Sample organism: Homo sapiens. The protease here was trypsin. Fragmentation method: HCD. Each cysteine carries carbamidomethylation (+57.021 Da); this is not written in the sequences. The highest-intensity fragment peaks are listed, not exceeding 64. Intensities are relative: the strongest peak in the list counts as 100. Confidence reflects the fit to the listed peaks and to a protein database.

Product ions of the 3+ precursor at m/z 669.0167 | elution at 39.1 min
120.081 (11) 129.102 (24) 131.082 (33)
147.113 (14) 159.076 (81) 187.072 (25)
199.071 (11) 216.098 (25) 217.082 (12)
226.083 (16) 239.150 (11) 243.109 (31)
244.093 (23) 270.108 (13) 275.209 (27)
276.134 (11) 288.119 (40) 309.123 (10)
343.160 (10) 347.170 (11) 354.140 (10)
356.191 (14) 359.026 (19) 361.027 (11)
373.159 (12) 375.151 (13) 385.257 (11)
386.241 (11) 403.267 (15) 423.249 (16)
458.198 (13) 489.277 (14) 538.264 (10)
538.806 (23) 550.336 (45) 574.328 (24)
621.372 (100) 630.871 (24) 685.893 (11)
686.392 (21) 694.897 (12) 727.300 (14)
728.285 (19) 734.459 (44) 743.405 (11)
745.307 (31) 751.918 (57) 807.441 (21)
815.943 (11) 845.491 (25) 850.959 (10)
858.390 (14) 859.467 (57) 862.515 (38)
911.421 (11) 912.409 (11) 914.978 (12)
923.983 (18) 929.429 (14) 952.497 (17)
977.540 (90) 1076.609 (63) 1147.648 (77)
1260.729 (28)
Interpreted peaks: y1+ +K at 147.113; y2+ +K at 275.209; y3+ +Q at 403.267; y4+ +F at 550.336; y5+ +A at 621.372; y6+ +I at 734.459; y7+ +Q at 862.515; y8+ +D at 977.540; y8++ at 489.277; y9+ +V at 1076.609; y9++ at 538.806; y10+ +A at 1147.648; y10++ at 574.328; y11+ +L at 1260.729; y11++ at 630.871; y12++ +Q at 694.897; y13++ +N at 751.918; y14++ +Q at 815.943; y15++ +S at 859.467; y16++ +E at 923.983; y17++ +G at 952.497; b2+ +TG at 159.076; b3+ +E at 288.119; b4+ +S at 375.151; b7+ +QNQ at 745.307; b8+ +L at 858.390; b9+ +A at 929.429; y1-H2O+ at 129.102; y3-H2O+ at 385.257; y3-NH3+ at 386.241; y7-NH3+ at 845.491; y7-NH3++ at 423.249; y12-H2O++ at 685.893; y12-NH3++ at 686.392; y13-NH3++ at 743.405; y14-NH3++ at 807.441; y15-NH3++ at 850.959; y16-H2O++ at 914.978; b3-H2O+ at 270.108; b7-H2O+ at 727.300; b7-NH3+ at 728.285; b9-H2O+ at 911.421; b9-NH3+ at 912.409; a2+ at 131.082; internal GE at 187.072; internal ES-H2O at 199.071; internal SQ at 216.098; internal ES at 217.082; internal QN at 243.109; internal DQ at 244.093; internal FQ at 276.134; internal VDQ at 343.160; internal AFQ at 347.170; internal NQL at 356.191; internal SQNQ at 458.198; imm. F at 120.081
Match: TGESQNQLAVDQIAFQKK
Match probability: 99%
Alternatives: none in contention
Mods: none
Calculated monoisotopic mass: 2004.0276 Da
Precursor mass error: +0.3 ppm
Bond coverage: 17 of 17
From protein: Fanconi anemia group D2 protein (FANCD2, Q9BXW9)
Position in protein: 61-78
Organism: Homo sapiens